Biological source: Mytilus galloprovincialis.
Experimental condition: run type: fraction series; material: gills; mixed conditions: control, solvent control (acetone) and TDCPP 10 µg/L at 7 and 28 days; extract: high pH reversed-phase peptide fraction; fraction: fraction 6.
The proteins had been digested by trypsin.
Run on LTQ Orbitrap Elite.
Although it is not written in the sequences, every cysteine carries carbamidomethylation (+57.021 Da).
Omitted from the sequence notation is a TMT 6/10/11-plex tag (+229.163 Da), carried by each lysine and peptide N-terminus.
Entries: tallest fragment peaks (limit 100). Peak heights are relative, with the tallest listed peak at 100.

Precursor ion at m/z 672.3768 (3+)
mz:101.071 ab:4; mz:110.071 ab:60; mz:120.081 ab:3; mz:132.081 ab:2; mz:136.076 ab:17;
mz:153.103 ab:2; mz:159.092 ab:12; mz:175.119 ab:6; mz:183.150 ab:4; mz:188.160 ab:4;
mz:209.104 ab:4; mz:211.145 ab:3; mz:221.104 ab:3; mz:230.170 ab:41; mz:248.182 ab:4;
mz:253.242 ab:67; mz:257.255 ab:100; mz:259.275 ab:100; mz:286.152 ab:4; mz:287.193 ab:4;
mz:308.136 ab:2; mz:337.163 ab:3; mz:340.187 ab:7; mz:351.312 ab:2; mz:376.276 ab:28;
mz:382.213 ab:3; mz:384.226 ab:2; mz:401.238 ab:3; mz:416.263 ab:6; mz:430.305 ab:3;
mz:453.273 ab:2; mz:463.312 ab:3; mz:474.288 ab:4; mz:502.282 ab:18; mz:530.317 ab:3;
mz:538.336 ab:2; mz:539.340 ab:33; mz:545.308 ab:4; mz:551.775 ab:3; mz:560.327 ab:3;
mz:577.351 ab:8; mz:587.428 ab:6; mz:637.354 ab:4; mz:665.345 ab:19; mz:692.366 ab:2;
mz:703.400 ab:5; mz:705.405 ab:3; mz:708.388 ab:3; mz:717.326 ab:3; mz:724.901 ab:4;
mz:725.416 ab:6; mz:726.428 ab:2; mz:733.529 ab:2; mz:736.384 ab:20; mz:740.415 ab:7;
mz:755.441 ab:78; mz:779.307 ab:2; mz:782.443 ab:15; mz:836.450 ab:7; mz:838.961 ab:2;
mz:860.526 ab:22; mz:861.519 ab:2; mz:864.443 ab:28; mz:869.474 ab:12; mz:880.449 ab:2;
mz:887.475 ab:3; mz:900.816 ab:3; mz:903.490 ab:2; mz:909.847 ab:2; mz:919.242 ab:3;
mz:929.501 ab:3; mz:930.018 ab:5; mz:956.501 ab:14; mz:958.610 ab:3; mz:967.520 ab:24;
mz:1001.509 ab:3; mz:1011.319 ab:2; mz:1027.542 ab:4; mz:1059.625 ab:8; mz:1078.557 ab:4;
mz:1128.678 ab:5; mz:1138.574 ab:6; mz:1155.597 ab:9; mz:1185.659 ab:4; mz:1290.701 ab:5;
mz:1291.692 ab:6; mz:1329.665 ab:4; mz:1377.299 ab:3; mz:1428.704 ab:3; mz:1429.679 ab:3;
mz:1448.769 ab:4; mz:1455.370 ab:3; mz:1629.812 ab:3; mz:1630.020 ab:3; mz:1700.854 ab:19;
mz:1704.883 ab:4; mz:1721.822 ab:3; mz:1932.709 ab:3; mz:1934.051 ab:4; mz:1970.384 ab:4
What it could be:
1) KGTDQASSGWYK: 0.99
Mods: only the fixed ones | Calculated monoisotopic mass: 2014.1092 Da
Ion assignments: whole tag (230.170); y2 (539.340); y1 (376.276); b4 (860.526); imm. Y (136.076); y4 (782.443); y6 (956.501); y5 (869.474); imm. W (159.092); y8 (1155.597); b6 (1059.625); b1 (587.428); y8-17 (1138.574); y3 (725.416); b9 (1290.701); y7 (1027.542); b9-17^2 (637.354); imm. Q (101.071); y11 (1428.704); y3-17 (708.388); b6^2 (530.317)
Likely co-fragmented peptide: GNTYAQHTLPAHAQPDPIEIQR, charge 4, m/z 672.35; its peaks: y1 (175.119); b2 (401.238); y3 (416.263); b3 (502.282); y4 (545.308); b4 (665.345); b5 (736.384); y6 (755.441); b6 (864.443); y8 (967.520)